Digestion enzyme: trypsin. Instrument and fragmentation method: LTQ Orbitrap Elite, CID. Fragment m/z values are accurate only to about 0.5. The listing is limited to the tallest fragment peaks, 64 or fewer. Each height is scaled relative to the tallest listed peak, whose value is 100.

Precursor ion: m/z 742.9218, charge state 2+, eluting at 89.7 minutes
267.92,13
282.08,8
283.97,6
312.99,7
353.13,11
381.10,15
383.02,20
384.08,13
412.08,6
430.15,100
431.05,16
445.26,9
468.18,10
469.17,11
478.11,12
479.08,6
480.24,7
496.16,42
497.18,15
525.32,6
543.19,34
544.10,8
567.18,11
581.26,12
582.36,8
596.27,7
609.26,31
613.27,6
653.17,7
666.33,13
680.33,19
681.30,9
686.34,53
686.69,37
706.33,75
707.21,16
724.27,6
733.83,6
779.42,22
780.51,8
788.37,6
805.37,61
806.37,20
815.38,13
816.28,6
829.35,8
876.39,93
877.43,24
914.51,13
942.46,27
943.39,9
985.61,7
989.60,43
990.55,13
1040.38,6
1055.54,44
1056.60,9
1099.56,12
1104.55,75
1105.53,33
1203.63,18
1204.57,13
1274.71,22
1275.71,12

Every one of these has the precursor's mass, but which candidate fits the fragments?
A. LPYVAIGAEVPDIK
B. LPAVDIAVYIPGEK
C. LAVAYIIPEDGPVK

B, sequence LPAVDIAVYIPGEK. Matches (b and y ions) = 4 for A, 18 for B and 2 for C.

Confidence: 99%
Labelled peaks: 282.08 (b3); 353.13 (a4); 381.10 (b4); 412.08 (y4-H2O); 430.15 (y4); 431.05 (y4 iso1); 468.18 (a5); 478.11 (b5-H2O); 496.16 (b5); 497.18 (b5 iso1); 525.32 (y5-H2O); 543.19 (y5); 544.10 (y5 iso1); 581.26 (a6); 609.26 (b6); 680.33 (b7); 681.30 (b7 iso1); 686.34 (y13++); 706.33 (y6); 707.21 (y6 iso1); 733.83 (p-H2O++); 779.42 (b8); 780.51 (b8 iso1); 788.37 (y7-NH3); 805.37 (y7); 806.37 (y7 iso1); 876.39 (y8); 877.43 (y8 iso1); 914.51 (a9); 942.46 (b9); 943.39 (b9 iso1); 989.60 (y9); 990.55 (y9 iso1); 1055.54 (b10); 1056.60 (b10 iso1); 1104.55 (y10); 1105.53 (y10 iso1); 1203.63 (y11); 1204.57 (y11 iso1); 1274.71 (y12); 1275.71 (y12 iso1)